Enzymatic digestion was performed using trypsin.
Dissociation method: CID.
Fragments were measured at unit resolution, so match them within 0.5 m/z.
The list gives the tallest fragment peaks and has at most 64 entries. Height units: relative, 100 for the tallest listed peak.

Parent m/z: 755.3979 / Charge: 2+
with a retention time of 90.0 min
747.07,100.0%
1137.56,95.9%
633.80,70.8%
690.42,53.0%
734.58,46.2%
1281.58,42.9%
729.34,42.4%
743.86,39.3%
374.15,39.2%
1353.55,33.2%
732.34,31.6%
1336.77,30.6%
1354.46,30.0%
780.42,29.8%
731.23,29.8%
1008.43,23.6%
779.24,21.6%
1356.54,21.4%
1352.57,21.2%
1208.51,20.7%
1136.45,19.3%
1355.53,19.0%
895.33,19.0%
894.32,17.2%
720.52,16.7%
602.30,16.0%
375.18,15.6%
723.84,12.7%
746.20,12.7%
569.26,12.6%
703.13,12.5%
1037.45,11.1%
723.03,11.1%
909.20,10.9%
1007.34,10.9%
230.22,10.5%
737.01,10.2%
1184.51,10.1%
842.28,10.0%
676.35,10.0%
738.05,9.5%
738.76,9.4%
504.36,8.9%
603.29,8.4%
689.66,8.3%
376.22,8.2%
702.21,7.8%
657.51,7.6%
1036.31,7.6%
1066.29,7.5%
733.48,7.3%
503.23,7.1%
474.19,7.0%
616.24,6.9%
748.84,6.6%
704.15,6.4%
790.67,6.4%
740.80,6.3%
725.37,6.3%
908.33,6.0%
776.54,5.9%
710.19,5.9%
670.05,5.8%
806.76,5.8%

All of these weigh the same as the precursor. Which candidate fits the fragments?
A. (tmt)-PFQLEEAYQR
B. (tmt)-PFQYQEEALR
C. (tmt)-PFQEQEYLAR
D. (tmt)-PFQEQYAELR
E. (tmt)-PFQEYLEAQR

Best fit: E
The matched b and y ions number 4 for A, 4 for B, 6 for C, 6 for D and 12 for E.

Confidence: secure
Interpreted peaks: 374.15 y3, 474.19 b2, 503.23 y4, 602.30 b3, 603.29 b3 13C, 616.24 y5, 731.23 b4, 746.20 precursor-H2O(2+), 779.24 y6, 894.32 b5, 908.33 y7, 1007.34 b6, 1036.31 y8, 1136.45 b7